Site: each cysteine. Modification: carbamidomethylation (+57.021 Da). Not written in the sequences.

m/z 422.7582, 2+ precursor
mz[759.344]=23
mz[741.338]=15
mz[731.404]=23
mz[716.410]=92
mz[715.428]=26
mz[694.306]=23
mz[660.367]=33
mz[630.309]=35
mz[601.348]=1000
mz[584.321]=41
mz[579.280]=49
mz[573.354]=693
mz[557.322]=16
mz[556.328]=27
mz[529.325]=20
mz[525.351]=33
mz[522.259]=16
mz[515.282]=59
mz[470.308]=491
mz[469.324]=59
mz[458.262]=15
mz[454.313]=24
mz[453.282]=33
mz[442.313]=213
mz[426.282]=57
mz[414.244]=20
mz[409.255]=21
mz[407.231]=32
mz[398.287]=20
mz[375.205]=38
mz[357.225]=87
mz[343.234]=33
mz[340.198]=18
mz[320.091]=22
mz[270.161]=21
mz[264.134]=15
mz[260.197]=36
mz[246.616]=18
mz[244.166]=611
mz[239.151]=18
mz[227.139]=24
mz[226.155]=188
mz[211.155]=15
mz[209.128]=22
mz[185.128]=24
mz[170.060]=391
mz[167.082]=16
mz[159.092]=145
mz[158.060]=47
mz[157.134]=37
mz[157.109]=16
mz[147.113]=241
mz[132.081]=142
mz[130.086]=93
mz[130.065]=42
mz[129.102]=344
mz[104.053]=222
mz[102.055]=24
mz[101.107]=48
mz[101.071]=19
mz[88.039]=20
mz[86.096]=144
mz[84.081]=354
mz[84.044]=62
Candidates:
#1 RVTIMPK: leaning, 80%
#2 RVTLMPK: doubtful, 15%
Leucine and isoleucine cannot be told apart here.
Identified fragments for the leading candidate: 147.11 = y(1), 244.17 = y(2), 375.21 = y(3), 357.23 = b(3), 470.31 = b(4), 601.35 = b(5), 129.10 = y(1)-H2O, 130.09 = y(1)-NH3, 226.16 = y(2)-H2O, 227.14 = y(2)-NH3, 239.15 = b(2)-NH3, 340.20 = b(3)-NH3, 453.28 = b(4)-NH3, 584.32 = b(5)-NH3, 442.31 = a(4), 573.35 = a(5), 414.24 = parent-NH3 2+, 84.08 = immonium K-NH3, 86.10 = immonium L/I, 101.11 = immonium K, 104.05 = immonium M
Looks chimeric with: WKQEDGDM[Oxidation]LK/3 at m/z 422.53, with 260.20 = y(2), 407.23 = y(3), 522.26 = y(4), 579.28 = y(5), 694.31 = y(6)

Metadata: Sample species: Toxoplasma gondii ME49. Sample conditions: strain: ME49; extract: in-gel tryptic digest. Enzyme used for proteolysis: trypsin. MS instrument: Orbitrap Eclipse.